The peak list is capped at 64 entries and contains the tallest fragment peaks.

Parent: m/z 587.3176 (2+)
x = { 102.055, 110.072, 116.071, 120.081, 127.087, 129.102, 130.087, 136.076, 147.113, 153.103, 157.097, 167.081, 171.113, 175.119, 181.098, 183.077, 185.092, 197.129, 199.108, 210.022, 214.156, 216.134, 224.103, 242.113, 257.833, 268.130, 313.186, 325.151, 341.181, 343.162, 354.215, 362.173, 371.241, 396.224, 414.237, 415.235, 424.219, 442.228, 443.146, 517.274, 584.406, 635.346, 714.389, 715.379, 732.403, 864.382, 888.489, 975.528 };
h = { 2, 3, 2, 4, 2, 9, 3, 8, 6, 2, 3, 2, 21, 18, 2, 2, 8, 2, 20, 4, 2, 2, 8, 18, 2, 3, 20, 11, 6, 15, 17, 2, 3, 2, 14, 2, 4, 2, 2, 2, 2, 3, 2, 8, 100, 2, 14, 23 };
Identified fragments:
175.12 y(1)+ +R
371.24 y(3)+ +PV
635.35 y(5)+ +TY
732.40 y(6)+ +P
888.49 y(8)+ +GV
975.53 y(9)+ +S
199.11 b(2)+ +TP
343.16 b(4)+ +SG
442.23 b(5)+ +V
354.22 y(3)-NH3+
517.27 y(4)-NH3+
714.39 y(6)-H2O+
715.38 y(6)-NH3+
181.10 b(2)-H2O+
268.13 b(3)-H2O+
325.15 b(4)-H2O+
424.22 b(5)-H2O+
171.11 a(2)+
414.24 a(5)+
129.10 GV-CO internal
157.10 GV internal
167.08 PS-H2O internal
185.09 PS internal
197.13 VP internal
224.10 PSG-H2O internal
242.11 PSG internal
341.18 PSGV internal
362.17 PTY internal
136.08 Imm-Y
Best hit: TPSGVPTYPVR (99%)
Chemical formula: C53H84N14O16
Monoisotopic mass: 1172.6190 Da
Intensity explained: 84%
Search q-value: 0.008
Protein match: Rieske domain-containing protein (PTTT1_LOCUS2448, A0A8J9X0V7)
Protein positions: 95-105
Species: Phaeodactylum tricornutum
Neutral mass: 1172.621 Da
Residues the ladder does not order: T1-P2, T7-Y8, P9-V10

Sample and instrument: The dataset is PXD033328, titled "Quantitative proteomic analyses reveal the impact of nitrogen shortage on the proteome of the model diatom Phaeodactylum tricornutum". Organism of origin: Phaeodactylum tricornutum. Experimental condition: strain: Pt1 CCMP2561; material: cells; time: 7 days. Proteolytic enzyme: trypsin. Note that the data were acquired on Q Exactive HF with HCD fragmentation.